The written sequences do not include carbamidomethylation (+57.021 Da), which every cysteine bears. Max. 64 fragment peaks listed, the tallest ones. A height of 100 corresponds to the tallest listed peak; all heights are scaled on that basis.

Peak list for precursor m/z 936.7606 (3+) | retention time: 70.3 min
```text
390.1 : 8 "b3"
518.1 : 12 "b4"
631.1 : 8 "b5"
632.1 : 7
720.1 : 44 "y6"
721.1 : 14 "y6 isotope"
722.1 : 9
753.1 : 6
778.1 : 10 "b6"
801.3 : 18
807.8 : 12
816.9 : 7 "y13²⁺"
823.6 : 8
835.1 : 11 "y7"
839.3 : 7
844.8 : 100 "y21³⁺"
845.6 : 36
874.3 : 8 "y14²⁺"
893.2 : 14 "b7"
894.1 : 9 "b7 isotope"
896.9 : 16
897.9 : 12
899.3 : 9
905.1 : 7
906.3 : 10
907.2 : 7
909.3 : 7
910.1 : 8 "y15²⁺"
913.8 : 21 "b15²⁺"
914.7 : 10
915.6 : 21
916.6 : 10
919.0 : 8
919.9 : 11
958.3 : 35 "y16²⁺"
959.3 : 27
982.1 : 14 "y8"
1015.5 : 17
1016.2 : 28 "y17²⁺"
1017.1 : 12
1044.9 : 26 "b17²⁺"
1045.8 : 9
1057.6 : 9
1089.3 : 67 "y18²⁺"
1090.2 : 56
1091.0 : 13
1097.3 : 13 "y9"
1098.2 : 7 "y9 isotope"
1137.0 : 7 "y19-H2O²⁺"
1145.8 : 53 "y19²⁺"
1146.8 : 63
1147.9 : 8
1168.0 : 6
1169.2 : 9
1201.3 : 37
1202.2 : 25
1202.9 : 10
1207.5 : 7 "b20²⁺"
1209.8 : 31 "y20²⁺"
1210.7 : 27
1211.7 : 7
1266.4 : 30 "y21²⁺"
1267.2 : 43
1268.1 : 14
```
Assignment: LYIQIM(+15.99)DPADEDKYDFDPLDM(+15.99)TK (0.99)
PTMs: oxidation on M6 and oxidation on M21
Theoretical neutral mass: 2807.2558 Da
Cleavages seen: 14 of 22
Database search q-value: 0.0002
Neutral mass: 2807.260 Da

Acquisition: Digested with trypsin. Fragmentation technique: CID. Expect fragment mass errors of up to 0.5 m/z.